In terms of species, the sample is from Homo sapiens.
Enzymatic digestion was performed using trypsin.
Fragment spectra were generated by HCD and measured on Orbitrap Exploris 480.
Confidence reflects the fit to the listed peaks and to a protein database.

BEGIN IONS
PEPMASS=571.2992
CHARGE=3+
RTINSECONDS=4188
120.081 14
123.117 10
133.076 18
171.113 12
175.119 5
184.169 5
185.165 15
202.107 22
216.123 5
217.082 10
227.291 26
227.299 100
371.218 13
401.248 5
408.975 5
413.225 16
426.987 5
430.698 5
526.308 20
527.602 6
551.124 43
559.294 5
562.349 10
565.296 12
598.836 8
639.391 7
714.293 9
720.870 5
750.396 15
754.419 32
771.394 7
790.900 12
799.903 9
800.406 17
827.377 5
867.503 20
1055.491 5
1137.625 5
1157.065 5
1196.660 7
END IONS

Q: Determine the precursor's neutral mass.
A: Neutral mass: 1710.876 Da; formula: (m/z − 1.00728) × 3.

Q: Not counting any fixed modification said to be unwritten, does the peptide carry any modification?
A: No, nothing to report.

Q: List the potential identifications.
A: LGTDEDTIIDIITHR
Probability correct: 0.99
Other possibilities: none

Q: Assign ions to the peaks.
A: 171.113 is b(2), 175.119 is y(1), 413.225 is y(3), 526.308 is y(4), 565.296 is precursor-H2O^3, 598.836 is y(10)^2, 639.391 is y(5), 714.293 is b(7)-H2O, 720.870 is y(12)^2, 754.419 is y(6), 771.394 is y(13)^2, 790.900 is y(14)-H2O^2, 799.903 is y(14)^2, 800.406 is y(14)^2 iso1, 827.377 is b(8)-H2O, 867.503 is y(7), 1055.491 is b(10)-H2O, 1196.660 is y(10)

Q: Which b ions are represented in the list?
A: b2.

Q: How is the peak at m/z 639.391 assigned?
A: m/z 639.391 is due to y(5), that is, the last 5 residues (IITHR), charge 1+.

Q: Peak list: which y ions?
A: y1, y3, y4, y5, y6, y7, y10, y12, y13 and y14.